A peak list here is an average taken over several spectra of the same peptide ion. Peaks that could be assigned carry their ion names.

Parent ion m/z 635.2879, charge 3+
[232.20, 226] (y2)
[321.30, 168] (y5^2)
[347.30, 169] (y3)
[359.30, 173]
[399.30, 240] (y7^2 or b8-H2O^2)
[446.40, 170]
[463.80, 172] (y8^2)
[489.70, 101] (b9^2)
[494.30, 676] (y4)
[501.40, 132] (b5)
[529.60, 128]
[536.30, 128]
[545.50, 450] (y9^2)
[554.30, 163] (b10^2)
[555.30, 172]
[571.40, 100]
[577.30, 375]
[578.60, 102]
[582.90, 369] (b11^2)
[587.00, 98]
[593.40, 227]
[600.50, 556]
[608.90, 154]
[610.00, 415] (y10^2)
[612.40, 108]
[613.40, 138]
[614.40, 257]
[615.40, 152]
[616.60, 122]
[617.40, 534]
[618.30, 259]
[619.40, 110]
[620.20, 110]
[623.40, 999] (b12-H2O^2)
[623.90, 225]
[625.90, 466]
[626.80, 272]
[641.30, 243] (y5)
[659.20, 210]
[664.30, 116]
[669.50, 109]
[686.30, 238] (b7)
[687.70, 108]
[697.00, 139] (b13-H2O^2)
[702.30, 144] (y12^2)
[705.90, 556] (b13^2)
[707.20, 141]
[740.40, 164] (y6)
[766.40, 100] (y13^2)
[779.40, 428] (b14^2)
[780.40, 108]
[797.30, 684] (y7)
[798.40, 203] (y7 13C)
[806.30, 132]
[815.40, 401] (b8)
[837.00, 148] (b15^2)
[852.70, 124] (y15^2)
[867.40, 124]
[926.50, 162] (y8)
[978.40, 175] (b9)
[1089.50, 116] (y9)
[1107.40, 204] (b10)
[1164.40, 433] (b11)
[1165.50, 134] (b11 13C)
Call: VTTAQNAEYEGVM[+15.9949]FDGR (99%)
Intensity explained: 59% | Bonds covered: 12 of 16 | Protein match: Uracil phosphoribosyltransferase 1 (SPAC1B3.01c, O13867) | Position in protein: 62-78 | Order taken from the database: V1-T2, T3-A4, N6-A7, G16-R17

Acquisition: Sample: Schizosaccharomyces pombe. The peptide ions were fragmented by CID. MS2 resolution: low (0.5 m/z tolerance).